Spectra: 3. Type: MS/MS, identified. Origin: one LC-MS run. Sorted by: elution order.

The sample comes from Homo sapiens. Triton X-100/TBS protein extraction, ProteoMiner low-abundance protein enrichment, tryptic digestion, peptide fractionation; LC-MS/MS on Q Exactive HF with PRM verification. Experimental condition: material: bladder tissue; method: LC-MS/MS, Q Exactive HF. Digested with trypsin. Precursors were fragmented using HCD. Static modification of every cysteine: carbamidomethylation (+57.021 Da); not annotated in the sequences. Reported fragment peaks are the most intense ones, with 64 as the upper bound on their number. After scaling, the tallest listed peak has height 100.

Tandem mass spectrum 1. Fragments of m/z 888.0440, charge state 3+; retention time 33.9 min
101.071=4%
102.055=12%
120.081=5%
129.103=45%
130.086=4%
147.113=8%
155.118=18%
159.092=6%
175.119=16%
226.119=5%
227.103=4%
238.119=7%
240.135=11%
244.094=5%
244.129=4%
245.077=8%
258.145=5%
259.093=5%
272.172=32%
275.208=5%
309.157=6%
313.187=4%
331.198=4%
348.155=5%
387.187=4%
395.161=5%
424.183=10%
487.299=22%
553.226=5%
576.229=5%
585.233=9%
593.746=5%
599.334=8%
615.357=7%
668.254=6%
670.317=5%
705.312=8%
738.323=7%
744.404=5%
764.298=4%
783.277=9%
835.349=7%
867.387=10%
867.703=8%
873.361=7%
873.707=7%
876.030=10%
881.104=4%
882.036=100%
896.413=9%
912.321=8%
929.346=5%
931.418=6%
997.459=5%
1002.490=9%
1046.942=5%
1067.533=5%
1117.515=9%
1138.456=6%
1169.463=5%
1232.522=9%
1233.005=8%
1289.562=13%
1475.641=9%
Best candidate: [Acetyl]-RGADEDDEKEWGDDEEEQPSKR
Confidence in the match: 90%
Theoretical neutral mass: 2661.1063 Da
Assignments: 101.071 imm Q; 102.055 imm E; 159.092 imm W; 175.119 y(1); 226.119 internal QP; 240.135 internal EK-H2O; 244.094 internal GAD; 245.077 internal DE; 258.145 internal EK; 259.093 internal EE; 313.187 internal PSK; 387.187 internal EKE; 487.299 y(4); 615.357 y(5); 738.323 y(12)++; 744.404 y(6); 764.298 b(13)-H2O++; 882.036 prec-H2O+++; 931.418 y(15)++; 1002.490 y(8); 1117.515 y(9); 1169.463 b(10)-H2O; 1289.562 y(11); 1475.641 y(12)

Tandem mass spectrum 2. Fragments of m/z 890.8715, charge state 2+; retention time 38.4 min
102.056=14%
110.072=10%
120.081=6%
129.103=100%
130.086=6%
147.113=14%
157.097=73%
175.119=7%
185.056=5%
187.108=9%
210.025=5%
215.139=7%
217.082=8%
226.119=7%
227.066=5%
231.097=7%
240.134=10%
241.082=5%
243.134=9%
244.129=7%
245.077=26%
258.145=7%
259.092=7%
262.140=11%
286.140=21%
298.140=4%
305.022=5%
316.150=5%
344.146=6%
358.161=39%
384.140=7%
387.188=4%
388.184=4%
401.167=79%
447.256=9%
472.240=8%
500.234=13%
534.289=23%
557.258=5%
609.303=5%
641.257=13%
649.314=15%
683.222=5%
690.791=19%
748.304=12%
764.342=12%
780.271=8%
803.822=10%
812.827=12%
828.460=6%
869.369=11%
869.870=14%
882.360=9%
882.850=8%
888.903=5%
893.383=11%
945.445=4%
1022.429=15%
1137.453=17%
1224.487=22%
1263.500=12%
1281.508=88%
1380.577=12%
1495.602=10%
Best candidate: [Carbamyl]-IEDVGSDEEDDSGKDK
Confidence in the match: 99%
Theoretical neutral mass: 1779.7283 Da
Assignments: 102.056 imm E; 129.103 a(1); 130.086 y(1)-NH3; 147.113 y(1); 157.097 b(1); 217.082 internal ED-CO; 227.066 internal ED-H2O; 231.097 internal EE-CO; 241.082 internal EE-H2O; 244.129 y(2)-H2O; 245.077 internal ED; 258.145 a(2); 259.092 internal EE; 262.140 y(2); 286.140 b(2); 344.146 internal EDV; 388.184 internal DSGK; 401.167 b(3); 447.256 y(4); 472.240 a(4); 500.234 b(4); 534.289 y(5); 557.258 b(5); 641.257 y(12)++; 649.314 y(6); 690.791 y(13)++; 748.304 y(14)++; 764.342 y(7); 803.822 y(15)-H2O++; 812.827 y(15)++; 882.360 prec-NH3++; 893.383 y(8); 1022.429 y(9); 1137.453 y(10); 1224.487 y(11); 1263.500 y(12)-H2O; 1281.508 y(12); 1380.577 y(13); 1495.602 y(14)

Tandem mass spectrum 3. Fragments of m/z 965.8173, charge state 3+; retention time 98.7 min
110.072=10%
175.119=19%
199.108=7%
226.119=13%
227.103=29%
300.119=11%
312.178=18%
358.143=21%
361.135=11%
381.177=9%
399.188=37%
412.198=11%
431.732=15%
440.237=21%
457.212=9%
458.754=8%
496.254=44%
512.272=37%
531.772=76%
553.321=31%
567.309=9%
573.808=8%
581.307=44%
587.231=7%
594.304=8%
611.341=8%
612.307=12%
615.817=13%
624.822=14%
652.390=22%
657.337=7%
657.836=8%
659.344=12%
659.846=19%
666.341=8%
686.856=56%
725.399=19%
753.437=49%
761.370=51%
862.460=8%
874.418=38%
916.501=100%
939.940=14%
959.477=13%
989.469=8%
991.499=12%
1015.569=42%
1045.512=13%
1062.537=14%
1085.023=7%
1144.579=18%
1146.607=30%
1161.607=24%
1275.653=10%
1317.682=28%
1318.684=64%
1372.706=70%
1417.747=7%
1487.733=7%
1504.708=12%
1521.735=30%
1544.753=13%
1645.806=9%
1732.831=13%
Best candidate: [Acetyl]-QGWTVLHEAVSTGDPEMVYTVLQHR
Confidence in the match: 90%
Theoretical neutral mass: 2894.4021 Da
Assignments: 110.072 imm H; 175.119 y(1); 312.178 y(2); 358.143 internal PEM; 361.135 internal STGD; 440.237 y(3); 457.212 internal PEMV; 458.754 y(7)++; 553.321 y(4); 573.808 y(9)++; 652.390 y(5); 686.856 y(11)++; 753.437 y(6); 916.501 y(7); 1015.569 y(8); 1085.023 y(19)++; 1146.607 y(9); 1275.653 y(10); 1372.706 y(11); 1487.733 y(12); 1544.753 y(13); 1645.806 y(14); 1732.831 y(15)